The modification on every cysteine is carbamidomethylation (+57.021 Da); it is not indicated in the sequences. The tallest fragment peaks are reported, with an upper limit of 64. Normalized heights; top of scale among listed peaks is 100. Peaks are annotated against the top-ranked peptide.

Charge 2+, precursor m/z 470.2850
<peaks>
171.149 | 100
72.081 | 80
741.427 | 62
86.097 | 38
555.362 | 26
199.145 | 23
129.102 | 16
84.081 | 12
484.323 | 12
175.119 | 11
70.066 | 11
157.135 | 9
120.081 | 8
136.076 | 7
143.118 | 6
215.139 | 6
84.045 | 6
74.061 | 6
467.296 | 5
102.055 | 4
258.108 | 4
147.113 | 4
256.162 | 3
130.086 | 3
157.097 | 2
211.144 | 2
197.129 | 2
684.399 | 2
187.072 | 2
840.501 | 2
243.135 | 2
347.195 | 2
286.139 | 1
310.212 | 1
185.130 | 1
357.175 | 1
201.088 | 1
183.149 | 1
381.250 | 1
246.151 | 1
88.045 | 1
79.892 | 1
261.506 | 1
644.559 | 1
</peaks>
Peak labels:
immonium P 70.066
immonium V 72.081
immonium E-H2O 84.045
immonium L/I 86.097
immonium E 102.055
int. VG-CO 129.102
int. VG 157.097
a2+ 171.149
y1+ 175.119
int. PL-CO 183.149
int. GE 187.072
b2+ 199.145
int. EA 201.088
int. PL 211.144
b3+ 256.162
int. GEA 258.108
int. VGE 286.139
int. PLV 310.212
int. VGEA 357.175
int. APLV 381.250
y4-NH3+ 467.296
y4+ 484.323
y5+ 555.362
y6+ 684.399
y7+ 741.427
y8+ 840.501
Peptide candidates:
  VVGEAPLVR | 99%
Mods: none
Calculated mass: 938.5549 Da
Matched intensity: 85%
Bond coverage: 6 of 8
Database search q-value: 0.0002
Precursor neutral mass: 938.555 Da

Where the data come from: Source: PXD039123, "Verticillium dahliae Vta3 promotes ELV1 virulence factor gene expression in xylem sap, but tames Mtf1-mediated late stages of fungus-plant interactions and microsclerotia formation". Sample source (organism): Verticillium dahliae JR2. Conditions of this sample: strain: JR2; material: mycelium; medium: potato dextrose medium; time: 5 days growth; extract: GFP-Trap pull-down eluate. Proteins were cut into peptides with trypsin. Source instrument: Q Exactive HF. Fragment m/z values are singly charged equivalents where a charge could be assigned, and as recorded otherwise.